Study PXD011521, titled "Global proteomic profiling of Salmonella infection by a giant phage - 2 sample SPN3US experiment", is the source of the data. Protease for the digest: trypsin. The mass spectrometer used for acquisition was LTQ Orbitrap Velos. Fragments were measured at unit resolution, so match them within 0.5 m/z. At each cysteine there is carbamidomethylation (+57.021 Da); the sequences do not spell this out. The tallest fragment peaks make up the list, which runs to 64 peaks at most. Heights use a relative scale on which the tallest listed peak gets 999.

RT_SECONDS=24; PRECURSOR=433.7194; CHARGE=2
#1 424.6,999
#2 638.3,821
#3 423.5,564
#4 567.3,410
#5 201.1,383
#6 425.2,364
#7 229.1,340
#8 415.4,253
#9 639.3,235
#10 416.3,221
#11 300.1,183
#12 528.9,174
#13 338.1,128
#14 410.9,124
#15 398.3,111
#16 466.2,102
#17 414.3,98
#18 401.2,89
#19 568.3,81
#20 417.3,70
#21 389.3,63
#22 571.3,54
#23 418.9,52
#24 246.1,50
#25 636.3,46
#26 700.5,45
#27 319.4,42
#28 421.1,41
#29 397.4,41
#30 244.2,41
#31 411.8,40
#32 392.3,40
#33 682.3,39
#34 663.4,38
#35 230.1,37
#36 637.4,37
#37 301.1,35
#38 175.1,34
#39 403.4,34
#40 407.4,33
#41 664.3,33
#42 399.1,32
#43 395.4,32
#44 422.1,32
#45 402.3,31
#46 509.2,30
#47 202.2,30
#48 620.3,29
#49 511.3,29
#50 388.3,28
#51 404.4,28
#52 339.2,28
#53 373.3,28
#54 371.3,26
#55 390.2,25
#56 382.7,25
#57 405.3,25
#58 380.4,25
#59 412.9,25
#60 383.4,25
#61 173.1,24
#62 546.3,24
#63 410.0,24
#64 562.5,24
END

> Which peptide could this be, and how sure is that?
#1 DLATQYR (high)

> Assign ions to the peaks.
- p-H2O^2, 424.6
- y5, 638.3
- y4, 567.3
- a2, 201.1
- b2, 229.1
- y5 13C, 639.3
- b3, 300.1
- y2, 338.1
- y3, 466.2
- b4, 401.2
- y4 13C, 568.3
- y1, 175.1
- b4 13C, 402.3
- y5-H2O, 620.3
- b5-H2O, 511.3

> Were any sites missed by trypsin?
No.

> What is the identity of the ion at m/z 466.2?
m/z 466.2 represents y3, namely the last 3 residues (QYR), charge 1+.